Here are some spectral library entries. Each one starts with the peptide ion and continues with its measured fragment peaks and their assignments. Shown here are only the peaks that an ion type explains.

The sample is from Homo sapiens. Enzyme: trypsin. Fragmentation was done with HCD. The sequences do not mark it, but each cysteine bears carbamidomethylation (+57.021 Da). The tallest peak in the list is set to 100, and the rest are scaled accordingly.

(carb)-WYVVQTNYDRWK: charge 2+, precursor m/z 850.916
mz:129.102 int:12 <y1-H2O>
mz:136.076 int:15 <immonium Y>
mz:147.113 int:5 <y1>
mz:159.092 int:21 <immonium W>
mz:202.098 int:14 <a1>
mz:228.134 int:6 <int. VQ>
mz:230.092 int:90 <b1>
mz:235.144 int:12 <int. YV-CO>
mz:263.139 int:10 <int. YV>
mz:365.161 int:6 <a2>
mz:393.156 int:100 <b2>
mz:489.293 int:27 <y3>
mz:492.224 int:29 <b3>
mz:547.258 int:5 <y8-NH3++>
mz:604.320 int:5 <y4>
mz:605.303 int:5 <y9++>
mz:767.382 int:7 <y5>
mz:881.427 int:17 <y6>
mz:965.453 int:6 <y7-NH3>
mz:982.476 int:37 <y7>
mz:1092.523 int:9 <y8-H2O>
mz:1093.511 int:18 <y8-NH3>
mz:1110.533 int:51 <y8>
mz:1192.580 int:10 <y9-NH3>
mz:1209.601 int:63 <y9>
mz:1291.646 int:5 <y10-NH3>
mz:1308.669 int:28 <y10>
mz:1471.732 int:13 <y11>
Confidence: firm, 99%

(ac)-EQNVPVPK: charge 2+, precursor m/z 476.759
mz:129.102 int:9 <y1-H2O>
mz:130.086 int:4 <y1-NH3>
mz:144.065 int:13 <a1>
mz:147.113 int:12 <y1>
mz:169.133 int:7 <int. VP-CO>
mz:197.128 int:7 <int. VP>
mz:214.118 int:4 <int. NV>
mz:226.155 int:9 <y2-H2O>
mz:244.165 int:100 <y2>
mz:282.108 int:10 <b2-H2O>
mz:300.118 int:7 <b2>
mz:343.233 int:6 <y3>
mz:396.151 int:7 <b3-H2O>
mz:414.161 int:13 <b3>
mz:440.286 int:39 <y4>
mz:495.218 int:6 <b4-H2O>
mz:496.205 int:4 <b4-NH3>
mz:513.229 int:5 <b4>
mz:539.354 int:9 <y5>
mz:653.397 int:23 <y6>
mz:764.428 int:6 <y7-NH3>
mz:781.455 int:4 <y7>
Confidence: firm, 99%

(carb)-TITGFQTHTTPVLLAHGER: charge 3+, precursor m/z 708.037
mz:187.144 int:36 <int. IT-CO>
mz:215.138 int:14 <int. IT>
mz:240.134 int:44 <b2-H2O>
mz:249.624 int:7 <y4++>
mz:258.144 int:13 <b2>
mz:341.684 int:7 <y6++>
mz:359.192 int:11 <b3>
mz:361.182 int:13 <y3>
mz:496.286 int:14 <y9++>
mz:498.240 int:23 <y4>
mz:569.277 int:32 <y5>
mz:622.325 int:17 <y17+++>
mz:660.021 int:7 <y18+++>
mz:660.353 int:10 <y18+++ isotope>
mz:665.862 int:10 <y12++>
mz:682.360 int:28 <y6>
mz:716.387 int:12 <y13++>
mz:780.416 int:8 <y14++>
mz:795.444 int:25 <y7>
mz:853.948 int:12 <y15++>
mz:873.456 int:9 <y16-H2O++>
mz:882.461 int:48 <y16++>
mz:923.977 int:19 <y17-H2O++>
mz:932.983 int:100 <y17++>
mz:989.527 int:15 <y18++>
mz:990.026 int:19 <y18++ isotope>
mz:991.565 int:41 <y9>
mz:1092.613 int:16 <y10>
mz:1131.535 int:9 <b10>
mz:1193.659 int:20 <y11>
mz:1330.719 int:8 <y12>
Confidence: firm, 99%